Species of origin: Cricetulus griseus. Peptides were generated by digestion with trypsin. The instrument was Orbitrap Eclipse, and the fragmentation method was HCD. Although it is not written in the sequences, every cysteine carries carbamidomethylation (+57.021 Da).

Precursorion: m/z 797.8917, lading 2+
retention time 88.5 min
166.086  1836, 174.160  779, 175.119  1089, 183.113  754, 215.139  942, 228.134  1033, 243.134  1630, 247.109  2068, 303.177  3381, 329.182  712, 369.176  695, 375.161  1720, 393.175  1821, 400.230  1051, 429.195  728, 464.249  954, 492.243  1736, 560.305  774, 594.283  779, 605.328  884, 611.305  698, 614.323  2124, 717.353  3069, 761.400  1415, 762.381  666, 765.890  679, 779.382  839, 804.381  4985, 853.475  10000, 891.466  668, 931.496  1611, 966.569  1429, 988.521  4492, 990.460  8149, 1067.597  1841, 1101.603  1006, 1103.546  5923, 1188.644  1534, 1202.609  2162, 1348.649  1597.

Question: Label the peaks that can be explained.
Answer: [(175.119, "y1"), (215.139, "int LE-28"), (228.134, "int QV"), (243.134, "int LE"), (247.109, "b2-18"), (303.177, "y2"), (329.182, "int TQV"), (375.161, "b3-18"), (393.175, "b3"), (464.249, "a4"), (492.243, "b4"), (605.328, "b5"), (717.353, "y6"), (804.381, "y7"), (990.460, "y8"), (1103.546, "y9"), (1202.609, "y10")]

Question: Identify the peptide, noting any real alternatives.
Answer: YTQVLWSGLEDQR
Reliability: almost certain, 99%
Next best: n/a

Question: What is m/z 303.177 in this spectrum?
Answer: Peak at m/z 303.177, assigned y2: the last 2 residues (QR), charge 1+.